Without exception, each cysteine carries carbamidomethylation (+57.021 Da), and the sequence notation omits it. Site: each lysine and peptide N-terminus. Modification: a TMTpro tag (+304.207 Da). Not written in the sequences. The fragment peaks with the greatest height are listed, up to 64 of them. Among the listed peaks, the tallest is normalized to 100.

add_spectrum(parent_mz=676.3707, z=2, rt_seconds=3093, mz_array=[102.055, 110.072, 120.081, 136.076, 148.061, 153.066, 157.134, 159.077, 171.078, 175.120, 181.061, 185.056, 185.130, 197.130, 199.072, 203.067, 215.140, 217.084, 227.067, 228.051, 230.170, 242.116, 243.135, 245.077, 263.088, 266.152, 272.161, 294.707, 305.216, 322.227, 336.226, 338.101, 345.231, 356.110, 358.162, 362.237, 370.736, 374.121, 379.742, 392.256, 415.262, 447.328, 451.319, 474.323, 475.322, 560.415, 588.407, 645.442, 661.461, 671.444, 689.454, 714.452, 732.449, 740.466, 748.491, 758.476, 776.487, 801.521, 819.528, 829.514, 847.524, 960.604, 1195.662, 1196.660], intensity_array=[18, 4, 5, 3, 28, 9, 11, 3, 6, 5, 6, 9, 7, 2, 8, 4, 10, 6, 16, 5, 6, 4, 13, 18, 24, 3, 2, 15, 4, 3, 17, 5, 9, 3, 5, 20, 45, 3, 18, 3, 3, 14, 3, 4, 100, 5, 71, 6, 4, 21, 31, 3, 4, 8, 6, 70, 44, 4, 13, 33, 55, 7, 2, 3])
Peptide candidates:
#1 GILTSALEDE, probability 0.99
Modified residues: only the fixed ones | Molecular formula: C52[13C]7H99N11[15N]2O22 | Mass error: +4.8 ppm | Explained intensity: 72% | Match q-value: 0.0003 | Protein: Phosphatidate cytidylyltransferase 2 (Cds2, Q99L43) | Position in protein: 435-444 | Organism: Mus musculus | Neutral mass: 1350.727 Da | Residues whose order the peaks leave open: none
Matched peaks:
immonium E	102.055
y1	148.061
int AL-CO	157.134
int SA	159.077
int AL	185.130
int LT-H2O	197.130
int LT	215.140
int LE	243.135
y2-H2O	245.077
y2	263.088
int SAL	272.161
cleaved tag	305.216
int LED	358.162
b1	362.237
y3-H2O	374.121
a2	447.328
b2	475.322
a3	560.415
b3	588.407
a4	661.461
b4-H2O	671.444
b4	689.454
a5	748.491
b5-H2O	758.476
b5	776.487
a6	819.528
b6-H2O	829.514
b6	847.524
b7	960.604

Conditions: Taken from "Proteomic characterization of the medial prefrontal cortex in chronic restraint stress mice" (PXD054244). The biological source of the sample is Mus musculus. Chronic restraint stress was used to model depression in mice, and proteins of the medial prefrontal cortex were compared between stressed and control mice by TMT-labelled quantitative proteomics. Differential proteins were analysed for functional enrichment, pointing to synaptic function, autophagy and Wnt2b/beta-catenin signalling. Conditions of this sample: material: medial prefrontal cortex. The protease here was trypsin. Tandem mass spectra were obtained on Orbitrap Fusion Lumos.